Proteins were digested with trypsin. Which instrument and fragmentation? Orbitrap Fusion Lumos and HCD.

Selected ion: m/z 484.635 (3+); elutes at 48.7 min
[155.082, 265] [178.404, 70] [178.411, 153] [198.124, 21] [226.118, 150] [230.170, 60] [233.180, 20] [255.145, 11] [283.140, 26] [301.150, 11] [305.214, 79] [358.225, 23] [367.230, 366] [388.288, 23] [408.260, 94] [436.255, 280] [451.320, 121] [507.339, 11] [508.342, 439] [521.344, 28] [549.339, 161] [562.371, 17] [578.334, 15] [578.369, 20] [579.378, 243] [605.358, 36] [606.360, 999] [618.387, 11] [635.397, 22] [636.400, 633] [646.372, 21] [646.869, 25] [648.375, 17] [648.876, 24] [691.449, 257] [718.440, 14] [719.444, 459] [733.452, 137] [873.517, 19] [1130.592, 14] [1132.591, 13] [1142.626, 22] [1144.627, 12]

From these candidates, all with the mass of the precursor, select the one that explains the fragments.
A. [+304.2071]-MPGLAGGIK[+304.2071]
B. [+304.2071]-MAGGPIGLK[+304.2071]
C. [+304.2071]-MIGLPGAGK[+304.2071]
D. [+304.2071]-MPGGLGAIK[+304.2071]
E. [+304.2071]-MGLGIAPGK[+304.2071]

Best fit: C
Series b and y, matched ions: 2 for A, 2 for B, 11 for C, 2 for D and 4 for E.

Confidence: 99%
Fragment annotation:
internal PG	155.082
internal PGA	226.118
internal PGAG	283.140
tag ion	305.214
y5^2	367.230
a1	408.260
b1	436.255
y1	451.320
y2	508.342
a2	521.344
b2	549.339
a3	578.369
y3	579.378
b3	606.360
y4-18	618.387
y4	636.400
a4	691.449
b4	719.444
y5	733.452
b6	873.517